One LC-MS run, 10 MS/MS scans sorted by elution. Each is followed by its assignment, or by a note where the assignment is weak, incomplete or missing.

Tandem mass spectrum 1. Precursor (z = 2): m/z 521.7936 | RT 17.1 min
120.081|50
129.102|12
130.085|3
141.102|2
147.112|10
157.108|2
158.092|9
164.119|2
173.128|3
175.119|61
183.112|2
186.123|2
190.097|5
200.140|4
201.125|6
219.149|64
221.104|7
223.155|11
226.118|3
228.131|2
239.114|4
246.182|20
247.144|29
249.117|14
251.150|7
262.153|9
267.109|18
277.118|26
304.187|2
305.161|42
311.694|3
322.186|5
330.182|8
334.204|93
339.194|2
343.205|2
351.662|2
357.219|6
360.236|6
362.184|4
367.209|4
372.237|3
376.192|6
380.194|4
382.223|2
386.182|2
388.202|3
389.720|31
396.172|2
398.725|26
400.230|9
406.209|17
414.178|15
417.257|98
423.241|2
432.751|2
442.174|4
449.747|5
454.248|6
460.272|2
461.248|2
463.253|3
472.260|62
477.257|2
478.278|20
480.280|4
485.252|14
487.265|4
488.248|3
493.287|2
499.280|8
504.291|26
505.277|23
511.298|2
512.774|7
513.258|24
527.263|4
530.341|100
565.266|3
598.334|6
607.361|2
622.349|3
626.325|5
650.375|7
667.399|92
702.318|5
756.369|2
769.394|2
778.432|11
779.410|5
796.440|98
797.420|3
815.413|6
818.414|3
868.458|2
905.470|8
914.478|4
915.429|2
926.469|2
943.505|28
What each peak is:
175.119 → y1 +R
360.236 → y2 +K[Carbamidomethyl]
417.257 → y3 +G
530.341 → y4 +I
667.399 → y5 +H
334.204 → y5^2
796.440 → y6 +E
398.725 → y6^2
943.505 → y7 +F
472.260 → y7^2
247.144 → b2 +VF
626.325 → b5 +EHI
157.108 → y1-18
158.092 → y1-17
343.205 → y2-17
400.230 → y3-17
650.375 → y5-17
778.432 → y6-18
779.410 → y6-17
389.720 → y6-18^2
463.253 → y7-18^2
219.149 → a2
598.334 → a5
223.155 → int HI-28
239.114 → int EH-28
251.150 → int HI
267.109 → int EH
277.118 → int FE
362.184 → int EHI-18
380.194 → int EHI
414.178 → int FEH
493.287 → int HIGK[Carbamidomethyl]
527.263 → int FEHI
120.081 → imm. F
ID: VFEHIGK[Carbamidomethyl]R
Estimated confidence: good
Bonds covered: 7 of 7
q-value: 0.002
Order taken from the database: none

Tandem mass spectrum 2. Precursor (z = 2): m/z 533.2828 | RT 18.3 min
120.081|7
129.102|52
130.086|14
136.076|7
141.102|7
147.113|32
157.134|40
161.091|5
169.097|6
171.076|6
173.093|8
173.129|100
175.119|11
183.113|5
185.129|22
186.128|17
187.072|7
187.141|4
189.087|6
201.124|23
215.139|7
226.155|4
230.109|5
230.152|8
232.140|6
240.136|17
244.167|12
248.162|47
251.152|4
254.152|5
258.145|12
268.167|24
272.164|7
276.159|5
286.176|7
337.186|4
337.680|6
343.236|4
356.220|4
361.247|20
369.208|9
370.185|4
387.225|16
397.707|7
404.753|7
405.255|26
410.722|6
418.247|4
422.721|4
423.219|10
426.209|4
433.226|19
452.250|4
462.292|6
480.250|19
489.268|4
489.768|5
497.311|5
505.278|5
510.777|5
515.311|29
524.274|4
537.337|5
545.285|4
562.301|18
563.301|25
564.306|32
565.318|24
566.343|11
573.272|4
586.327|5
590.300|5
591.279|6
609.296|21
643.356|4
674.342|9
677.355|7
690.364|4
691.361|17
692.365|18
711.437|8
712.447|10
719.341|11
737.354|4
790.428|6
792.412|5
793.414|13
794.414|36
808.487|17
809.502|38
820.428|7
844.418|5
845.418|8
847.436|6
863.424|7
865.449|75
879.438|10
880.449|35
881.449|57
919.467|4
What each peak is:
147.113 → y1 +K
276.159 → y2 +E
423.219 → y3 +F
480.250 → y4 +G
609.296 → y5 +E
794.414 → y6 +K[Carbamidomethyl]
397.707 → y6^2
865.449 → y7 +A
433.226 → y7^2
489.768 → y8^2 +I
201.124 → b2 +SI
272.164 → b3 +A
586.327 → b5 +K[Carbamidomethyl]E
643.356 → b6 +G
790.428 → b7 +F
919.467 → b8 +E
129.102 → y1-18
130.086 → y1-17
258.145 → y2-18
591.279 → y5-18
847.436 → y7-18
183.113 → b2-18
254.152 → b3-18
173.129 → a2
244.167 → a3
524.274 → p-18^2
120.081 → imm. F
ID: SIAK[Carbamidomethyl]EGFEK
Estimated confidence: fair

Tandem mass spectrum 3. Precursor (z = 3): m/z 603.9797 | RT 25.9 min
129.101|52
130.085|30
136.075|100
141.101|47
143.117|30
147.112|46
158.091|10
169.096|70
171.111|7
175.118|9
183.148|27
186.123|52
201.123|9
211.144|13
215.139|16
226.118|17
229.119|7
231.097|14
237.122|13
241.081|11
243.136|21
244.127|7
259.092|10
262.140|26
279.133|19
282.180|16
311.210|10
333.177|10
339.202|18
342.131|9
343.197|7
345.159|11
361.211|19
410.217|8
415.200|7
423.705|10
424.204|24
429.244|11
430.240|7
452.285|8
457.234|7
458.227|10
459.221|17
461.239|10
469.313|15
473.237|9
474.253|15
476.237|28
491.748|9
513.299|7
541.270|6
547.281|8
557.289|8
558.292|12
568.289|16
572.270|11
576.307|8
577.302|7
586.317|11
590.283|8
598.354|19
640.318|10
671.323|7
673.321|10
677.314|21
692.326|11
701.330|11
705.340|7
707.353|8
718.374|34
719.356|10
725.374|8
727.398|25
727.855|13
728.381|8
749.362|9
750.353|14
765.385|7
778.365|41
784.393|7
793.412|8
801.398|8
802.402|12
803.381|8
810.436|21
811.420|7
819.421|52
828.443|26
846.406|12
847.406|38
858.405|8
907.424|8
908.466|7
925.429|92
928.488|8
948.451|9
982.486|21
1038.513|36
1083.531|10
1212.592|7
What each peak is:
147.112 → y1 +K
262.140 → y2 +D
361.211 → y3 +V
476.237 → y4 +D
718.374 → y6 +NK
819.421 → y7 +T
410.217 → y7^2
982.486 → y8 +Y
491.748 → y8^2
1083.531 → y9 +T
1212.592 → y10 +E
671.323 → y11^2 +E
727.855 → y12^2 +L
547.281 → y13^3 +K[Carbamidomethyl]
171.111 → b2 +GL
469.313 → b4 +K[Carbamidomethyl]L
598.354 → b5 +E
727.398 → b6 +E
828.443 → b7 +T
725.374 → b12^2
129.101 → y1-18
130.085 → y1-17
244.127 → y2-18
343.197 → y3-18
458.227 → y4-18
586.317 → y5-18
801.398 → y7-18
802.402 → y7-17
339.202 → b3-17
452.285 → b4-17
810.436 → b7-18
811.420 → b7-17
143.117 → a2
459.221 → int TNKD
136.075 → imm. Y
ID: GLK[Carbamidomethyl]LEETYTNKDVDK
Estimated confidence: good
Bonds covered: 12 of 14
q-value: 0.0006
Protein's organism: Mus musculus
Order taken from the database: G1-L2, N10-K11

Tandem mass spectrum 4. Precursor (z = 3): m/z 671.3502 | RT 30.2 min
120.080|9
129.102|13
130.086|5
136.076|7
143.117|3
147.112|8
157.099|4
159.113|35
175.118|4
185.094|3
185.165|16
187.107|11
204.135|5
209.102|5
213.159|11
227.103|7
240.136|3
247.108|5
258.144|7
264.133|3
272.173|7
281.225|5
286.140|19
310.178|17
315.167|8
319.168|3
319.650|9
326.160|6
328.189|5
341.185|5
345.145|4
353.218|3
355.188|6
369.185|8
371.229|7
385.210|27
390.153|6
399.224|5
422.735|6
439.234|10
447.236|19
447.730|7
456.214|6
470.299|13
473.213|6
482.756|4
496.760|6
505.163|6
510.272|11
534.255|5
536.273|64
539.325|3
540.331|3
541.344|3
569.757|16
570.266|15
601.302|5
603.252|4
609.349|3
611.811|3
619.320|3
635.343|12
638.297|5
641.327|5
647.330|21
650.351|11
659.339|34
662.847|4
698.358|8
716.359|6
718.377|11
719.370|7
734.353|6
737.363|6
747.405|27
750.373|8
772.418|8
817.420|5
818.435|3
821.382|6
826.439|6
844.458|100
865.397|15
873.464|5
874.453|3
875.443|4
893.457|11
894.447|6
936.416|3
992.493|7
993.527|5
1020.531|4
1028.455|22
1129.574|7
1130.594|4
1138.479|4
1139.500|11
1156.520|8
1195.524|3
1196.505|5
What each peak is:
147.112 → y1 +K
204.135 → y2 +G
659.339 → y6
772.418 → y7 +I
873.464 → y8 +T
1020.531 → y9 +F
258.144 → b2 +KE
315.167 → b3 +G
638.297 → b5 +H[Carbamidomethyl]E
319.650 → b5^2
737.363 → b6 +V
369.185 → b6^2
893.457 → b8 +VG
447.236 → b8^2
496.760 → b9^2 +V
129.102 → y1-18
130.086 → y1-17
187.107 → y2-17
641.327 → y6-18
240.136 → b2-18
875.443 → b8-18
611.811 → b11-18^2
120.080 → imm. F
ID: KEGH[Carbamidomethyl]EVVGVFTIPDKDGK
Estimated confidence: tentative
Runners-up: KEGHE[Carbamidomethyl]VVGVFTIPDKDGK, speculative; K[Carbamidomethyl]EGHEVVGVFTIPDKDGK, speculative
The doubt is over which residue is modified.

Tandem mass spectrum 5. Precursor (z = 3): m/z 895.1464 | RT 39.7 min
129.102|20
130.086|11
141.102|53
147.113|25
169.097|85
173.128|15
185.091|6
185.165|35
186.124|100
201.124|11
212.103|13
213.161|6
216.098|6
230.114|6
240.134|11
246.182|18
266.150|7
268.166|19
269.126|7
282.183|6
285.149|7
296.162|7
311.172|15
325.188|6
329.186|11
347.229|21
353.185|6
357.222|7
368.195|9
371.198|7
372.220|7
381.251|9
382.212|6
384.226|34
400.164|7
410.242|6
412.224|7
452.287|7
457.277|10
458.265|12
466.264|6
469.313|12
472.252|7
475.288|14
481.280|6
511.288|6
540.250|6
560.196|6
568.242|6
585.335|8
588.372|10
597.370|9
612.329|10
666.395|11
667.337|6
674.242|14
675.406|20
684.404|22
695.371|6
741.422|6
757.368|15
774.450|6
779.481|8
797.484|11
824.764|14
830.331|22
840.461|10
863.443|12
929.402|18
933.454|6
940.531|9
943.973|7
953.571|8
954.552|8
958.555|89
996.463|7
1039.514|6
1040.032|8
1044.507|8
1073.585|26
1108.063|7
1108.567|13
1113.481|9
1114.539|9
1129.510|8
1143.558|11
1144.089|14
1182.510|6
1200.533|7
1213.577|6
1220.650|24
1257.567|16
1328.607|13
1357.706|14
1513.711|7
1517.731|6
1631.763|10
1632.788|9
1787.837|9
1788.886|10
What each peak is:
147.113 → y1 +K
246.182 → y2 +V
347.229 → y3 +T
475.288 → y4 +Q
588.372 → y5 +L
675.406 → y6 +S
958.555 → y9 +PSV
1073.585 → y10 +D
1220.650 → y11 +F
1357.706 → y12 +H
1517.731 → y13 +C[Carbamidomethyl]
1631.763 → y14 +N
943.973 → y17^2 +VGV
1108.063 → y21^2
213.161 → b2 +LV
469.313 → b4 +K[Carbamidomethyl]A
597.370 → b6 +GA
684.404 → b7 +S
797.484 → b8 +I
953.571 → b10 +VG
863.443 → b16^2
129.102 → y1-18
130.086 → y1-17
457.277 → y4-18
458.265 → y4-17
381.251 → b3-17
452.287 → b4-17
666.395 → b7-18
779.481 → b8-18
1039.514 → b20-18^2
1040.032 → b20-17^2
185.165 → a2
216.098 → int GAS
400.164 → int HFD
560.196 → int C[Carbamidomethyl]HFD
1108.567 → y21^2 iso1
ID: LVK[Carbamidomethyl]AGASIVGVNC[Carbamidomethyl]HFDPSVSLQTVK
Estimated confidence: fair

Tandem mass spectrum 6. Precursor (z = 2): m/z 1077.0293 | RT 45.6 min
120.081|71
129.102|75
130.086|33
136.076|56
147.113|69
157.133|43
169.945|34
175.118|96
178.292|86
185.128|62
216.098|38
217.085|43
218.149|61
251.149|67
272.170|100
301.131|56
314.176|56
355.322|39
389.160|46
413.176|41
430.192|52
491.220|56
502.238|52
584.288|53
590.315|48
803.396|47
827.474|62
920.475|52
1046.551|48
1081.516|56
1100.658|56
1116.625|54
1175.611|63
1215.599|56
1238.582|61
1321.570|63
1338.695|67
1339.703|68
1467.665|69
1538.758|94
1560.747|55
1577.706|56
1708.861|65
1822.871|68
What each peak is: no ion series assigned
ID: unidentified

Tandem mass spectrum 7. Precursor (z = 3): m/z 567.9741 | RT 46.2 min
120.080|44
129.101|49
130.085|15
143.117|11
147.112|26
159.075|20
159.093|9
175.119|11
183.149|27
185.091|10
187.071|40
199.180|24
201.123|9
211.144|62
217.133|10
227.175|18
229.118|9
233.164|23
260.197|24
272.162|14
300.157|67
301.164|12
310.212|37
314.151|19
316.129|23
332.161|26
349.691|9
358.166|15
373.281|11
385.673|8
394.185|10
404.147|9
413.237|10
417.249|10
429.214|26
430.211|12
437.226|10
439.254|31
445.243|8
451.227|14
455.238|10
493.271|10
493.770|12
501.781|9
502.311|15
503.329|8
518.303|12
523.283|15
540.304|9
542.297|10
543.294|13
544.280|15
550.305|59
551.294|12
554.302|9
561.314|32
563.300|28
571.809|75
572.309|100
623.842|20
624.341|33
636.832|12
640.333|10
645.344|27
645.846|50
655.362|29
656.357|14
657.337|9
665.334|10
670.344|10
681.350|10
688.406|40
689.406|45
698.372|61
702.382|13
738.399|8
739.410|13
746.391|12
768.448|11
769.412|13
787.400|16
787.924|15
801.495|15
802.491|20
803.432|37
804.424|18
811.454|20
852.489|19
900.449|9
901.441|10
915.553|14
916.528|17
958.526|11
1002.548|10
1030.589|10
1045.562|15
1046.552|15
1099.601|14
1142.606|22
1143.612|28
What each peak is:
175.119 → y1 +R
561.314 → y4 +SQK[Carbamyl]
698.372 → y5 +H
349.691 → y5^2
811.454 → y6 +I
958.526 → y7 +F
1045.562 → y8 +S
523.283 → y8^2
1142.606 → y9 +P
571.809 → y9^2
645.344 → y10^2 +F
187.071 → b2 +DA
300.157 → b3 +I
413.237 → b4 +L
543.294 → y4-18
544.280 → y4-17
681.350 → y5-17
563.300 → y9-17^2
636.832 → y10-17^2
542.297 → b5-18
670.344 → b12-17^2
159.075 → a2
272.162 → a3
314.151 → int FPS-18
332.161 → int FPS
445.243 → int LFPS
120.080 → imm. F
572.309 → y9^2 iso1
1143.612 → y9 iso1
ID: DAILFPSFIHSQK[Carbamyl]R
Estimated confidence: tentative
Runners-up: DALLFPSFIHSQK[Carbamyl]R, tentative
The I/L forms fit the peaks equally well.

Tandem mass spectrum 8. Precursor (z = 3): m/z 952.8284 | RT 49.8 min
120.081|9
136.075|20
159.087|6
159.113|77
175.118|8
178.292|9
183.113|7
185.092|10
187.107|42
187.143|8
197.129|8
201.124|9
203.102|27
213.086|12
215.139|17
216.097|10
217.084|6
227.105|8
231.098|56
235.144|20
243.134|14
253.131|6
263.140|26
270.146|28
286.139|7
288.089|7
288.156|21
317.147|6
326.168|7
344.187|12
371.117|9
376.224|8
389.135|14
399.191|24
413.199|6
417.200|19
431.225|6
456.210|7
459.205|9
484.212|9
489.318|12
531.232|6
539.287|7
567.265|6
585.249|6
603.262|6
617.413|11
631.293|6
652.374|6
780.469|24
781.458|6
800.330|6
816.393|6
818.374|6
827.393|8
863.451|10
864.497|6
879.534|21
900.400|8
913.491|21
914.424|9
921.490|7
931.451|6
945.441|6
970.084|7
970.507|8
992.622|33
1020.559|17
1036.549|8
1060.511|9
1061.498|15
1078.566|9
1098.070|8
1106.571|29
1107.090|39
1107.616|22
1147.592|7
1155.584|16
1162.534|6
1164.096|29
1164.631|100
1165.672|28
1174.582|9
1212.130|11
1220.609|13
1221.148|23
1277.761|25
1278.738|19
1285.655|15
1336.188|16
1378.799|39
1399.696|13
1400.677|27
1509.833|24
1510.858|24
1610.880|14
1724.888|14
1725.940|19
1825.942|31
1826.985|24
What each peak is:
489.318 → y4
617.413 → y5 +K
780.469 → y6 +Y
879.534 → y7 +V
992.622 → y8 +I
1277.761 → y11 +LGD
1378.799 → y12 +T
1509.833 → y13 +M
1610.880 → y14 +T
913.491 → y16^2 +TN
1020.559 → y18^2 +TI
1106.571 → y20^2 +GD
1164.096 → y21^2 +N[Deamidated]
187.107 → b2 +SV
288.156 → b3 +T
417.200 → b4 +E
1098.070 → y20-17^2
1155.584 → y21-17^2
1212.130 → y22-17^2
270.146 → b3-18
399.191 → b4-18
800.330 → b8-17
900.400 → b9-18
159.113 → a2
286.139 → int LN[Deamidated]G
317.147 → int TNT
376.224 → int IVY
459.205 → int TELN[Deamidated]
136.075 → imm. Y
ID: SVTELN[Deamidated]GDTITNTMTLGDIVYKRVSK
Estimated confidence: good
Bonds covered: 16 of 25
Protein's organism: Mus musculus
Order taken from the database: S1-V2, G7-D8, T9-I10, T11-N12, L16-D18, R23-K26

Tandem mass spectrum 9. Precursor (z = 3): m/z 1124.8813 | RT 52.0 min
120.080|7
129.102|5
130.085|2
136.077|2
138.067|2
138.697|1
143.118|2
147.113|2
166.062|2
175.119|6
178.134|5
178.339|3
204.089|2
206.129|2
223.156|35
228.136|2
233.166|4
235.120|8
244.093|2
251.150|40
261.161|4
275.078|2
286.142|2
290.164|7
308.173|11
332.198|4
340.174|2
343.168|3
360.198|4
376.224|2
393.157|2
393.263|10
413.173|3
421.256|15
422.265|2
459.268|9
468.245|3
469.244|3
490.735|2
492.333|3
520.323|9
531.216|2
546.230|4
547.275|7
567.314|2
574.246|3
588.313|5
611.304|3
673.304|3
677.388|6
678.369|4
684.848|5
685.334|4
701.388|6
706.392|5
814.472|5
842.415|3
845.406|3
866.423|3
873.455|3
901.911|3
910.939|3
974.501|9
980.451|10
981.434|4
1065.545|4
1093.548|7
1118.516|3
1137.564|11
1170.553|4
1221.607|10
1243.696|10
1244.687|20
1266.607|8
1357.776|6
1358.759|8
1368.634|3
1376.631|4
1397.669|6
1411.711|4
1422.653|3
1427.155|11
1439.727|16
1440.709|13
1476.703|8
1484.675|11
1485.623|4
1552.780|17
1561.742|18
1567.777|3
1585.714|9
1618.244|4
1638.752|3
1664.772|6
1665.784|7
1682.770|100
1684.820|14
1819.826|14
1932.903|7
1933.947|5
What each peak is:
175.119 → y1 +R
360.198 → y3 +NA
459.268 → y4 +V
588.313 → y5 +E
701.388 → y6 +I
814.472 → y7 +I
974.501 → y8 +C[Carbamidomethyl]
1137.564 → y9 +Y
1266.607 → y10 +E
1397.669 → y11 +M
1484.675 → y12 +S
1585.714 → y13 +T
1682.770 → y14 +P
1819.826 → y15 +H
1932.903 → y16 +L
251.150 → b2 +HL
308.173 → b3 +G
421.256 → b4 +I
520.323 → b5 +V
706.392 → b7 +GE
866.423 → b8 +C[Carbamidomethyl]
980.451 → b9 +N
490.735 → b9^2
1093.548 → b10 +I
547.275 → b10^2
1221.607 → b11 +Q
611.304 → b11^2
684.848 → b12^2 +F
1439.727 → b13 +A
1552.780 → b14 +L
343.168 → y3-17
286.142 → y5-17^2
1664.772 → y14-18
1665.784 → y14-17
901.911 → y15-17^2
290.164 → b3-18
223.156 → a2
393.263 → a4
1065.545 → a10
1411.711 → a13
235.120 → int HP
275.078 → int C[Carbamidomethyl]N
332.198 → int FAL
120.080 → imm. F
136.077 → imm. Y
ID: HLGIVGEC[Carbamidomethyl]NIQFALHPTSMEYC[Carbamidomethyl]IIEVNAR with an M+1 precursor
Estimated confidence: speculative

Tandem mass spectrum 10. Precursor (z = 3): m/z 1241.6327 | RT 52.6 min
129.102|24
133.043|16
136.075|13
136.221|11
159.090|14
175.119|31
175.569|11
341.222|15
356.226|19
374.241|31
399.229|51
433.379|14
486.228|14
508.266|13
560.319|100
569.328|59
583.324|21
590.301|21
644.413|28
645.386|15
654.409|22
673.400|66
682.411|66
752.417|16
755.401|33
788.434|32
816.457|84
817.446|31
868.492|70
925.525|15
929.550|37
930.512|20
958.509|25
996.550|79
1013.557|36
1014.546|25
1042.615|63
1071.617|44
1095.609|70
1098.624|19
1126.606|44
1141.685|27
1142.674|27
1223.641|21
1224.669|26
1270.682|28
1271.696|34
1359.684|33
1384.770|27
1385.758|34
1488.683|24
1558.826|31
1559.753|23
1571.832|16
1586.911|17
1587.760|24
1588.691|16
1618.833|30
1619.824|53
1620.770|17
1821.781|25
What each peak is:
175.119 → y1 +R
644.413 → y5
816.457 → y7 +GD
929.550 → y8 +I
1042.615 → y9 +L
1141.685 → y10 +V
1384.770 → y12 +NE
590.301 → b5
1013.557 → b9
1270.682 → b12 +ISG
133.043 → imm. C(cam)
136.075 → imm. Y
159.090 → imm. W
1271.696 → b12 iso1
ID: ATNFRPNIVISGC[Carbamidomethyl]GVYAEDSWNEVLIGDVELKR with an M+1 precursor
Estimated confidence: good
Runners-up: ATNFRPNIVISGC[Carbamidomethyl]GVYAEDSWN[Deamidated]EVLIGDVELKR, speculative
Deamidation and a 13C precursor both add about 1 Da.
Bonds covered: 10 of 32
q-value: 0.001
Protein's organism: Mus musculus
Order taken from the database: A1-R5, P6-V9, I10-G12, C13-W21, N22-E23, G27-D28, V29-K32

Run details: The sample was taken from Mus musculus. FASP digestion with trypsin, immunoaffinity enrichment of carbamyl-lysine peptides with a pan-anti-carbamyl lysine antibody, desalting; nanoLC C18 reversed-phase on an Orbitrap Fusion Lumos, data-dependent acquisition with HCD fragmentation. The sample: material: liver; extract: carbamyl-lysine peptide immunoenrichment. The sample was digested using trypsin. Instrument: Orbitrap Fusion Lumos (fragmentation by HCD).